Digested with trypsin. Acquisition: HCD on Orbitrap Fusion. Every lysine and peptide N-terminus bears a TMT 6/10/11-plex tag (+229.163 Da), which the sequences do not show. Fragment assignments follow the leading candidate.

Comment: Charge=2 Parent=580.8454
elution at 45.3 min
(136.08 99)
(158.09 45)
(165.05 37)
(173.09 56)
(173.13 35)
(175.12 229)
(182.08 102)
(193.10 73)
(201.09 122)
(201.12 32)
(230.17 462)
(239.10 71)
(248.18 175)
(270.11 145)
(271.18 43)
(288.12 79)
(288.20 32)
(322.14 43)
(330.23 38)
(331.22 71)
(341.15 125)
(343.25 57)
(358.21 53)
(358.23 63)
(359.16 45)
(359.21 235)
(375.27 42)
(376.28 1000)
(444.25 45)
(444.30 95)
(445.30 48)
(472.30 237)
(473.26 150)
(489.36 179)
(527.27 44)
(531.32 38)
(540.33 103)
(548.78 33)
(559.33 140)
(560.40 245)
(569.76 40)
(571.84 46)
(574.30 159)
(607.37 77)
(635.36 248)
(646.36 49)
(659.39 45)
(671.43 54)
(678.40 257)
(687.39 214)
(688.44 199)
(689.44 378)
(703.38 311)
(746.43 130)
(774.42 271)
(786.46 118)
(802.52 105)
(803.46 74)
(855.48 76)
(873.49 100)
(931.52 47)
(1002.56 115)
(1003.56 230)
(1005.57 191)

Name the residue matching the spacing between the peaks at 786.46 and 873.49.
It works out to 87.03, which fits serine (S) (residue mass 87.03).

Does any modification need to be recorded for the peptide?
No modifications to list.

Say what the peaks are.
175.12: y1
288.20: y2
688.44: y6
803.46: y7
358.23: b1
473.26: b2
574.30: b3
687.39: b4
786.46: b5
873.49: b6
158.09: y1-NH3
271.18: y2-NH3
358.21: y3-NH3
855.48: b6-H2O
330.23: a1
659.39: a4
571.84: prec-H2O++
230.17: tag ion

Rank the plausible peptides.
- QDTIVSLR - 99%

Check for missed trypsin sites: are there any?
None.